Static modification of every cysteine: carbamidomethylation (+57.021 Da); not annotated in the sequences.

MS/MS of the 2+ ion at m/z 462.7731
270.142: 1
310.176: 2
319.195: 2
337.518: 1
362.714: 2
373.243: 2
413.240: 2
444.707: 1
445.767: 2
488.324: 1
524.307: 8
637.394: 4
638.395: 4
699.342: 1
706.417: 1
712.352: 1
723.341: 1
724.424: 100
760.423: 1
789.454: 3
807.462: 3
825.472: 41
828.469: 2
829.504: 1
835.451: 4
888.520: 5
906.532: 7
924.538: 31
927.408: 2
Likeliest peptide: VTSLK(+86.04)YK
Estimated probability: 40%
Alternative assignments: TVSLK(+86.04)YK (prob. 35%)
These differ by one swap of neighbours.
Annotation (best match): b3-H2O at 270.142, y2 at 310.176, y5++ at 362.714, y6++ at 413.240, y3 at 524.307, y4 at 637.394, y5-H2O at 706.417, y5 at 724.424, b6-H2O at 760.423, y6-H2O at 807.462, y6 at 825.472, precursor at 924.538

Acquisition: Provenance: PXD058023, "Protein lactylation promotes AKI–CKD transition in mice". The sample analysed here came from Mus musculus. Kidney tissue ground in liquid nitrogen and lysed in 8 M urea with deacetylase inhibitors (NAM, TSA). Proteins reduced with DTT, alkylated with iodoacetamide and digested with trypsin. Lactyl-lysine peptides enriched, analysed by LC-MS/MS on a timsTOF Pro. Sample details: material: kidney. Digestion of the proteins employed trypsin. Analysis was carried out on timsTOF Pro. The peak lists were processed by MaxQuant, which moves fragments of known charge to their 1+ m/z.